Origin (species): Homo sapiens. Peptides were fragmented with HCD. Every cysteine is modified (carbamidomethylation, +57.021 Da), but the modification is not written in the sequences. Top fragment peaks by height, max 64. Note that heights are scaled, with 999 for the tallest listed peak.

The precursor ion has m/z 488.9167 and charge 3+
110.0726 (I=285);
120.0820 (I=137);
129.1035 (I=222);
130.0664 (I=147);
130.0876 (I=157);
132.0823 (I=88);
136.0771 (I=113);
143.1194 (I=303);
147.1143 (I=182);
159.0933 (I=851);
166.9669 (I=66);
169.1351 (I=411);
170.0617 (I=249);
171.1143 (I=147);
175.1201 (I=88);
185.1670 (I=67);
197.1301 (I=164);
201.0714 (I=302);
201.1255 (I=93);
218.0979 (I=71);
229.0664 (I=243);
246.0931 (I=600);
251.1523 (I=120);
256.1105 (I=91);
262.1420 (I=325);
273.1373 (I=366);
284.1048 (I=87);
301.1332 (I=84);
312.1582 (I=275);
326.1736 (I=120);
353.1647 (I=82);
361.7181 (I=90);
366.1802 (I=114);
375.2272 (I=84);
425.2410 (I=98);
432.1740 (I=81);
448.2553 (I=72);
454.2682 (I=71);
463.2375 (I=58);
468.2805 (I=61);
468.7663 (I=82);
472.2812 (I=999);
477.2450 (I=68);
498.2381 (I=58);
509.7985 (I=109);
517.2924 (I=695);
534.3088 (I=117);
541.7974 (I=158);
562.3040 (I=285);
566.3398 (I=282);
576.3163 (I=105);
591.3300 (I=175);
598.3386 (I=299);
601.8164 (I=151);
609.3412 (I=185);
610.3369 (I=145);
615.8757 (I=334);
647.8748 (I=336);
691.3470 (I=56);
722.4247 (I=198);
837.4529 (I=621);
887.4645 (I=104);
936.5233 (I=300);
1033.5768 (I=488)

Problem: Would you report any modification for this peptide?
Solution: Yes, report deamidation on N11.

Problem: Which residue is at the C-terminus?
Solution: K = lysine.

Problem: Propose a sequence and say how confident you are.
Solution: MNWPVDIHPLN(deam)K - 99%

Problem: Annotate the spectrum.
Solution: 147.1143 -> y1, 262.1420 -> y2, 375.2272 -> y3, 472.2812 -> y4, 609.3412 -> y5, 722.4247 -> y6, 361.7181 -> y6^2, 837.4529 -> y7, 936.5233 -> y8, 468.7663 -> y8^2, 1033.5768 -> y9, 517.2924 -> y9^2, 610.3369 -> y10^2, 246.0931 -> b2, 432.1740 -> b3, 129.1035 -> y1-H2O, 130.0876 -> y1-NH3, 454.2682 -> y4-H2O, 601.8164 -> y10-NH3^2, 229.0664 -> b2-NH3, 218.0979 -> a2, 169.1351 -> int. PV-CO, 197.1301 -> int. PV, 251.1523 -> int. IH, 273.1373 -> int. NW-CO, 301.1332 -> int. NW, 312.1582 -> int. PVD, 326.1736 -> int. PLN(deam), 366.1802 -> int. DIH, 425.2410 -> int. PVDI, 463.2375 -> int. DIHP, 498.2381 -> int. WPVD, 562.3040 -> int. PVDIH, 110.0726 -> imm H, 159.0933 -> imm W

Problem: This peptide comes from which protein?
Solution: Carbohydrate sulfotransferase 9 (CHST9, Q7L1S5), residues 149 to 160.

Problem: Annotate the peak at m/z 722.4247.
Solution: At m/z 722.4247: y6, corresponding to the last 6 residues (IHPLNK), charge 1+.

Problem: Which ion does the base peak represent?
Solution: m/z 472.2812 represents y4, namely the last 4 residues (PLNK), charge 1+.